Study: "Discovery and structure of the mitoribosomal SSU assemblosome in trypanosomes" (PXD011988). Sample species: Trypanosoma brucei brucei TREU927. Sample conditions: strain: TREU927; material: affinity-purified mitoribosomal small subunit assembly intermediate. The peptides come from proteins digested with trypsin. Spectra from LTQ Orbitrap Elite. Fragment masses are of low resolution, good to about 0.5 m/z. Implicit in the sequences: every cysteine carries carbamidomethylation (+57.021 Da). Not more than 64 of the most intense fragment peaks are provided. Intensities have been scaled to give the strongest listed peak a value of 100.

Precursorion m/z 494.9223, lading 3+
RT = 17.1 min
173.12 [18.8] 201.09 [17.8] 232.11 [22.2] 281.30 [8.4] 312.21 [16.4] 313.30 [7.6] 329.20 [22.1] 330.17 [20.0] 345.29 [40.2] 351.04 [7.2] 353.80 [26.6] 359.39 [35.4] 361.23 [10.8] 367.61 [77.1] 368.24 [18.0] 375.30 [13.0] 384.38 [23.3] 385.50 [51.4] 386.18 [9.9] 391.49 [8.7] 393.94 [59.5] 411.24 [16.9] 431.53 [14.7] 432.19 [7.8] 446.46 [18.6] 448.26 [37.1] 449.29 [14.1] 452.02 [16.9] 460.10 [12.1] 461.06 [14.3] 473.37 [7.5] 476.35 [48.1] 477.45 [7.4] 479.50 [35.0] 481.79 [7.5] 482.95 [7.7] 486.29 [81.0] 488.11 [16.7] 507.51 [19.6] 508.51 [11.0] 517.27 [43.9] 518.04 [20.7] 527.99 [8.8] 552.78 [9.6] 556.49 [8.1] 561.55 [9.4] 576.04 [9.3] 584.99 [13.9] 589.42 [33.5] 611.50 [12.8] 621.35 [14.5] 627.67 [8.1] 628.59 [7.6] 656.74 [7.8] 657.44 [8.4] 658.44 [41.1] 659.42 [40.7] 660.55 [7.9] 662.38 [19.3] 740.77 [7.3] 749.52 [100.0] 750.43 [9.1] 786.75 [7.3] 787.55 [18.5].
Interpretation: AHGIQNISDSVVDK [99%]
Molecular formula: C62H103N19O23
Monoisotopic mass: 1481.7474 Da
Explained intensity: 22%
Cleavages seen: 6 of 13
Source protein: Pentacotripeptide-repeat region of PRORP domain-containing protein (Tb11.02.5120, Q384U4)
Residues: 900-913
Organism: Trypanosoma brucei
Neutral mass: 1481.745 Da
Ion assignments: y3 = 361.23, b7^2 = 367.61, y7^2 = 375.30, b8^2 = 411.24, y8^2 = 432.19, b5 = 507.51, b12^2 = 611.50, b6 = 621.35, y6 = 662.38, y7 = 749.52, y7 13C = 750.43